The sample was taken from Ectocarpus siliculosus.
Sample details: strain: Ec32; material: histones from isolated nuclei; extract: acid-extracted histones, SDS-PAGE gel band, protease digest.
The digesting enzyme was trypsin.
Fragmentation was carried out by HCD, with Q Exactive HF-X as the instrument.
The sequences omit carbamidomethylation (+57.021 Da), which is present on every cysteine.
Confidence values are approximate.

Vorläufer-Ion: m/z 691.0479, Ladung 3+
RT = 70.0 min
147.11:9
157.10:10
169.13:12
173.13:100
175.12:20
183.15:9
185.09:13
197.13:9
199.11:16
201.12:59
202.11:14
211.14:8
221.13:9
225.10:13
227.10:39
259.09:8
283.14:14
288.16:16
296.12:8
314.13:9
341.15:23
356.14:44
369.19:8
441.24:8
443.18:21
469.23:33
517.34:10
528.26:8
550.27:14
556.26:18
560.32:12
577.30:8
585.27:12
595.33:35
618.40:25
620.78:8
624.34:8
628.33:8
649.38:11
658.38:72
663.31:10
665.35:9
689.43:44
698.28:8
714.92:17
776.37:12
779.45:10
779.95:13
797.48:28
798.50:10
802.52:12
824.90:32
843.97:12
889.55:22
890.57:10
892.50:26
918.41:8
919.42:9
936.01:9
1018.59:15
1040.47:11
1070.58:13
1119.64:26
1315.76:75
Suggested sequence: SLSPEELPVTESLATTLKR [confident, 99%]
Cleavages seen: 13 of 18
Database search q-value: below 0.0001
Protein match: Phosphoglycerate mutase (Esi_0254_0031, D8LJG3)
Protein positions: 171-189
Organism: Ectocarpus siliculosus
Order not fixed by the main ion series: S1-L2, P8-V9, A14-T15, T16-K18
Explained peaks:
a2 173.13
y12 1315.76
y12++ 658.38
b2 201.12
int PEE 356.14
y6 689.43
int PE 227.10
y16+++ 595.33
int PEEL 469.23
y16++ 892.50
y10 1119.64
y8 889.55
int SPEE 443.18
y1 175.12
y13++ 714.92
int PE-CO 199.11
b3 288.16
y9 1018.59
int SP 185.09
int PV-CO 169.13
y7 802.52
y15++ 843.97
y10++ 560.32
y12-H2O++ 649.38
y4 517.34
int SP-CO 157.10
y14++ 779.45
y17++ 936.01
int SPE 314.13
int PV 197.13
int PEELPV 665.35
int LP-CO 183.15
int SPE-H2O 296.12
int LP 211.14
y17+++ 624.34
int EE 259.09